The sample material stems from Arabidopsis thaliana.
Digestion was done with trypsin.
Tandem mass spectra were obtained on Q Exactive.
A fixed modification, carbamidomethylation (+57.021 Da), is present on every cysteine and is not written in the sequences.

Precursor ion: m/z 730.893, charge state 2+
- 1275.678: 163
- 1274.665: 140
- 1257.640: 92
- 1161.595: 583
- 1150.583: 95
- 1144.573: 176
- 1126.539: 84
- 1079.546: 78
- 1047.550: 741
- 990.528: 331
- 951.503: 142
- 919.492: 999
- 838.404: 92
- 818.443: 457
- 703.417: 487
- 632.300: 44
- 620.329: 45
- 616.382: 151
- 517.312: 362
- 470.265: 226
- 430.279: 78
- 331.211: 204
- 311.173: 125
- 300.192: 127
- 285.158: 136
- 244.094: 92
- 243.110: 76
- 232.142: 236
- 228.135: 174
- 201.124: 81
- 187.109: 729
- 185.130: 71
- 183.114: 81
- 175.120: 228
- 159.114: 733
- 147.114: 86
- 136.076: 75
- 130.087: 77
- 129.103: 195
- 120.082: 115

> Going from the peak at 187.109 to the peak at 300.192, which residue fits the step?
It works out to 113.083, which fits leucine or isoleucine (L/I) (residue mass 113.084).

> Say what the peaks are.
| m/z | ion |
|---|---|
| 919.492 | y9 |
| 1047.550 | y11 |
| 159.114 | a2 |
| 187.109 | b2 |
| 1161.595 | y12 |
| 703.417 | y7 |
| 818.443 | y8 |
| 517.312 | y5 |
| 990.528 | y10 |
| 232.142 | y2 |
| 175.120 | y1 |
| 331.211 | y3 |
| 1144.573 | y12-NH3 |
| 228.135 | internal LN |
| 616.382 | y6 |
| 285.158 | internal LNG |
| 300.192 | b3 |
| 430.279 | y4 |
| 243.110 | internal NGA |

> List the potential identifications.
SVLNGATDSVSVVGR
Reliability: high

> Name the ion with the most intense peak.
The annotation at m/z 919.492 is y9, which stands for the last 9 residues (TDSVSVVGR), charge 1+.

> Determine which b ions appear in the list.
b2 and b3.

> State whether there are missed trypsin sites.
No.

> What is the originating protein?
ATP phosphoribosyltransferase 2, chloroplastic (HISN1B, Q8GSJ1), residues 63 to 77 (not unique: other genes encoding it, 3).